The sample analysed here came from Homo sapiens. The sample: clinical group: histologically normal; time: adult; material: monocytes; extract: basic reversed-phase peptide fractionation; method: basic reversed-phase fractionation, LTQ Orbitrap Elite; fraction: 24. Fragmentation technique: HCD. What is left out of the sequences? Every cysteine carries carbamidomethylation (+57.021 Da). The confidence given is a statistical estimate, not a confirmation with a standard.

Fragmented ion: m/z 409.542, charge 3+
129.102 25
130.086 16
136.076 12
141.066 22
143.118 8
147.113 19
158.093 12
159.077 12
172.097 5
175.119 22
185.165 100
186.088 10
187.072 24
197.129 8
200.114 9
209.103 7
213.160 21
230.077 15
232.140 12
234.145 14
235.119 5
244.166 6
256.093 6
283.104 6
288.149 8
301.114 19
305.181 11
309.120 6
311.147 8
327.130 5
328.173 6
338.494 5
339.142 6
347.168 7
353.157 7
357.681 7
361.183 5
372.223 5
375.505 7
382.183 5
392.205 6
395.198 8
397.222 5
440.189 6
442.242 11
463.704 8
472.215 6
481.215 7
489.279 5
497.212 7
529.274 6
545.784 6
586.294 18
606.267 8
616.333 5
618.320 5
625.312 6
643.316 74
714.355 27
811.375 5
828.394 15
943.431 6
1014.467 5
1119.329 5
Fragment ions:
m/z 147.113: y1
m/z 234.145: y2
m/z 305.181: y3
m/z 442.242: y4
m/z 529.274: y5
m/z 586.294: y6
m/z 643.316: y7
m/z 714.355: y8
m/z 357.681: y8++
m/z 828.394: y9
m/z 943.431: y10
m/z 472.215: y10++
m/z 1014.467: y11
m/z 213.160: b2
m/z 129.102: y1-H2O
m/z 130.086: y1-NH3
m/z 625.312: y7-H2O
m/z 811.375: y9-NH3
m/z 463.704: y10-NH3++
m/z 185.165: a2
m/z 141.066: internal AS-H2O
m/z 158.093: internal NA-CO
m/z 159.077: internal AS
m/z 186.088: internal NA
m/z 187.072: internal AD
m/z 209.103: internal HA
m/z 230.077: internal DN
m/z 301.114: internal ADN
m/z 339.142: internal GGSH
m/z 353.157: internal GSHA
Leading candidate: LVADNAGGSHASK, probability 99%
Mods: none; Molecular formula: C50H83N17O19; Theoretical neutral mass: 1225.6051 Da; Matched intensity: 69%; Organism: Homo sapiens; Residues the ladder does not order: L1-V2